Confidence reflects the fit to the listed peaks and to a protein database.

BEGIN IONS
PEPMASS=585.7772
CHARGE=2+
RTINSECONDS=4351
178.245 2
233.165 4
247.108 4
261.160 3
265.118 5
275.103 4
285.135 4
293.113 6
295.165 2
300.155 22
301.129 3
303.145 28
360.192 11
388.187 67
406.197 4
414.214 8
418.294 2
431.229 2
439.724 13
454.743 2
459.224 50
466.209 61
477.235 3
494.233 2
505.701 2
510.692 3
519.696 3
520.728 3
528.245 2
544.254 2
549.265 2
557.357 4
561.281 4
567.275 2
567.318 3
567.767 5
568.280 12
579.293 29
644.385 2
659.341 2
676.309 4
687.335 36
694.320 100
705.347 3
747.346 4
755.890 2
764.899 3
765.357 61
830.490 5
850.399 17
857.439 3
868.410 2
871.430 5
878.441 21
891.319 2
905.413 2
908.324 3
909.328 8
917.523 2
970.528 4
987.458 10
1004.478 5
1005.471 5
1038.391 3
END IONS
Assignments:
  303.145 y2 +HF
  466.209 y3 +Y
  579.293 y4 +L
  694.320 y5 +D
  765.357 y6 +A
  878.441 y7 +L
  439.724 y7++
  293.113 b2 +EY
  406.197 b3 +L
  477.235 b4 +A
  705.347 b6 +DL
  868.410 b7 +Y
  1005.471 b8 +H
  285.135 y2-H2O
  561.281 y4-H2O
  676.309 y5-H2O
  747.346 y6-H2O
  275.103 b2-H2O
  388.187 b3-H2O
  459.224 b4-H2O
  687.335 b6-H2O
  850.399 b7-H2O
  987.458 b8-H2O
  494.233 b8-H2O++
  265.118 a2
  300.155 int(LAD)
  301.129 int(YH)
  414.214 int(LYH)
Peptide: EYLADLYHF
Confidence in the match: 0.99
Molecular formula: C57H75N11O16
Monoisotopic mass: 1169.5393 Da
Mass error: +0.4 ppm
Intensity explained: 82%
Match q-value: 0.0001
Order taken from the database: E1-Y2

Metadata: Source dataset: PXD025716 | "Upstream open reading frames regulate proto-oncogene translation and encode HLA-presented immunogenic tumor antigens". Biological source: Homo sapiens. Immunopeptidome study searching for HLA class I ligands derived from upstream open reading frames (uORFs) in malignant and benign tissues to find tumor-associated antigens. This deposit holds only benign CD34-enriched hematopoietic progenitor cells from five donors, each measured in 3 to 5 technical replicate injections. Recorded for this sample: material: CD34-enriched hematopoietic progenitor cells from mobilized blood; clinical group: benign (no hematological malignancy); extract: HLA class I peptides (W6/32 immunoaffinity); method: nano-LC-MS/MS, Orbitrap Fusion Lumos, CID, positive. Digestion protocol: none (no protease). MS2 fragmentation method: CID.